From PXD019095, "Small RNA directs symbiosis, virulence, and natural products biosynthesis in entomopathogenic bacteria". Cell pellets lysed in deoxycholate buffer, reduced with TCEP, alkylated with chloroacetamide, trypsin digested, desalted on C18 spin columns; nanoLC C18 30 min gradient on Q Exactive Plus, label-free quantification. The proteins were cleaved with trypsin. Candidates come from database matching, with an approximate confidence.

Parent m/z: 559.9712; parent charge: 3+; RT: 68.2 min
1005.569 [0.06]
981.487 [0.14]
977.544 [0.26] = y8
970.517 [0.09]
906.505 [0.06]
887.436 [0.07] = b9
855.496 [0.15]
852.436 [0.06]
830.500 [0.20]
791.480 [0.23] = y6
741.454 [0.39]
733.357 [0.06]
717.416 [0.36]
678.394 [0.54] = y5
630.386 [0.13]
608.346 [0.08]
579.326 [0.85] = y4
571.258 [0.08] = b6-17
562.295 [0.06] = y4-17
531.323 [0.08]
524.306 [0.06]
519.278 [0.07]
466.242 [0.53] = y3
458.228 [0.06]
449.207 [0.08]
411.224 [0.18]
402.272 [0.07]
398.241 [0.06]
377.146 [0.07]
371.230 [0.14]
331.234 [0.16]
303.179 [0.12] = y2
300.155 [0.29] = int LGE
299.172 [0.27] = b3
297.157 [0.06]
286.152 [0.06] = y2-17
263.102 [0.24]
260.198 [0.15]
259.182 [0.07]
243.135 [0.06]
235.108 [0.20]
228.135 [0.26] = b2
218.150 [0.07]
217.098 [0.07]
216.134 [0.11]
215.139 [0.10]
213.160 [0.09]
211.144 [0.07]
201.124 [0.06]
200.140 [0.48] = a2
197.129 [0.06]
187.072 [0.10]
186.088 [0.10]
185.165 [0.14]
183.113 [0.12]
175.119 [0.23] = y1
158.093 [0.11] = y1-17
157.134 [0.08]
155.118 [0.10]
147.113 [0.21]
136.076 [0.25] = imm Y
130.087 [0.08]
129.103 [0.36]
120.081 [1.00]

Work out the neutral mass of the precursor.
By the relation M = (m/z − 1.00728) × 3, M is 1676.892 Da.

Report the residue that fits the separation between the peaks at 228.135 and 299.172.
Observed difference: 71.037. Matching residue: alanine (A). Residue mass: 71.037.

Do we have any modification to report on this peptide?
The answer is no.

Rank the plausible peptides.
NLAGMTLGELVLYQR 99%

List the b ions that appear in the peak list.
b2, b3 and b9.